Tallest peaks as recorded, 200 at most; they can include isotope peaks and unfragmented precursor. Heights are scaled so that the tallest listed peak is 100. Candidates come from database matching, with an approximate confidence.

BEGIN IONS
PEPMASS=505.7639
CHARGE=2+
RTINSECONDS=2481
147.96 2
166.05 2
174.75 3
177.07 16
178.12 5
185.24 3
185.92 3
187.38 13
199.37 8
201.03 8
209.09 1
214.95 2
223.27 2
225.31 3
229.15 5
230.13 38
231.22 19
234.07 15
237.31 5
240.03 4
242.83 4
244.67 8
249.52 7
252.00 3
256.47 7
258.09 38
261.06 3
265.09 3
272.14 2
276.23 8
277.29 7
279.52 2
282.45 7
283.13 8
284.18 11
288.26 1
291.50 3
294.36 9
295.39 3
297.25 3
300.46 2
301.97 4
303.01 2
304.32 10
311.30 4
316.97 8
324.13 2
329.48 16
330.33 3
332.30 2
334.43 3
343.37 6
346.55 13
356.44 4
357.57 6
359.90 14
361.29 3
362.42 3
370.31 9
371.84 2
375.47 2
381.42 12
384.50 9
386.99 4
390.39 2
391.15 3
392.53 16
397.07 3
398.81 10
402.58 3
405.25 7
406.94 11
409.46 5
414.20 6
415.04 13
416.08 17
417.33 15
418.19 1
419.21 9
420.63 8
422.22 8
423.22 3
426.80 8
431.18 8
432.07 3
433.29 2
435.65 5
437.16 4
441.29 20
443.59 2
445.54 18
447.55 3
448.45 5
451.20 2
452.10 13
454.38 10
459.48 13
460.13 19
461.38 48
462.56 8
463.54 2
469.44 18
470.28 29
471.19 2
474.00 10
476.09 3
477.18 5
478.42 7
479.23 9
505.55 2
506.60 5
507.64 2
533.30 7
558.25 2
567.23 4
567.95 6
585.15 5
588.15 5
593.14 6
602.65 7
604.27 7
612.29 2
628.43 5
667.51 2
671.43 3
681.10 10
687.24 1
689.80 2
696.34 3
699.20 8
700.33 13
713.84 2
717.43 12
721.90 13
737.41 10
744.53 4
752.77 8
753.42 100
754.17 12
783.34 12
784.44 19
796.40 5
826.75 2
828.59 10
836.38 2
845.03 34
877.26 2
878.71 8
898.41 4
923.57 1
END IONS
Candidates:
* (cam)-SLGSSDLKF (65%)
* SLGSSD(cam)LKF (20%)
Protein match: 3-hydroxyisobutyryl-CoA hydrolase, mitochondrial (Hibch, Q8QZS1)
Neutral mass: 1009.513 Da
Assignments (first sequence):
y1 166.05
a2 230.13
b2-H2O 240.03
b2 258.09
y2 294.36
b6 604.27
y6 696.34
b7 717.43
y7 753.42

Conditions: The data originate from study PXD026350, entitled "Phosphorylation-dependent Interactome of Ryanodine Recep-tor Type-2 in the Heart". The sample was prepared from Mus musculus. Protein cleavage by trypsin. Instrument and fragmentation method: LTQ Orbitrap Discovery, CID. Fragment tolerance: 0.5 m/z.